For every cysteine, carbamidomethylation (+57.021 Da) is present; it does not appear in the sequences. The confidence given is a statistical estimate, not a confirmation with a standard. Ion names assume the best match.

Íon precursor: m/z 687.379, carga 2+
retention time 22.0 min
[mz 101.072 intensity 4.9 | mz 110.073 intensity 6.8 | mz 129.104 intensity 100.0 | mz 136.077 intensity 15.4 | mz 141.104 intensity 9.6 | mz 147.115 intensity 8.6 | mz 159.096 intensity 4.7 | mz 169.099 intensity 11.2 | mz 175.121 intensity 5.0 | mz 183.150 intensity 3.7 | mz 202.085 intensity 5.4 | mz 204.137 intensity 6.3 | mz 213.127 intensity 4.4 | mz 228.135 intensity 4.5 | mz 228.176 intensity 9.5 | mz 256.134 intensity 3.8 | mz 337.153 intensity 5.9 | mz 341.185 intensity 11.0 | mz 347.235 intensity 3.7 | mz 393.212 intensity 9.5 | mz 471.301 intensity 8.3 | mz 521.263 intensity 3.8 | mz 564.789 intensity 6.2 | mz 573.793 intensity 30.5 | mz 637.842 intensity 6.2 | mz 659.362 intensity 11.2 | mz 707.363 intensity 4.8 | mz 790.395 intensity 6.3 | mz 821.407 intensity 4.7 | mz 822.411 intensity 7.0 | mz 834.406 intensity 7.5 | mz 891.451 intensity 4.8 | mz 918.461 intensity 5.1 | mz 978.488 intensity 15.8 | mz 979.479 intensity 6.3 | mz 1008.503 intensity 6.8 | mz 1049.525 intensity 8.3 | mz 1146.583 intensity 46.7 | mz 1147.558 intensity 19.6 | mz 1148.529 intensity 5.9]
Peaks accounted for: 147.115 y1 +K, 204.137 y2 +G, 471.301 y5 +GPL, 659.362 y7 +GM, 891.451 y9 +TM, 978.488 y10 +S, 1049.525 y11 +A, 1146.583 y12 +P, 573.793 y12^2, 637.842 y13^2 +K, 228.176 b2 +VK, 129.104 y1-H2O, 564.789 y12-H2O^2, 256.134 int(PAS)
Putative peptide: VKPASTMGMGPLGK [firm, 99%]
Modifications: none | Chemical formula: C59H104N16O17S2 | Monoisotopic mass: 1372.7207 Da | Matched intensity: 59% | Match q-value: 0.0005 | Taxon: Homo sapiens | Cleavage: one end was not made by the enzyme | Residues whose order the peaks leave open: T6-M7, G8-M9, G10-L12

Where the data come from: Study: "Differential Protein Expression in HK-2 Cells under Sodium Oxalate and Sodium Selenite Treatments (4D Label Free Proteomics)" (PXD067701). Species of origin: Homo sapiens. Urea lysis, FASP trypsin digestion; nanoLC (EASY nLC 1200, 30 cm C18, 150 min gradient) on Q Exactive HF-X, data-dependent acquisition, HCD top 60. Sample conditions: strain: HK-2; material: cells. The proteins underwent trypsin digestion. MS/MS fragmentation: HCD.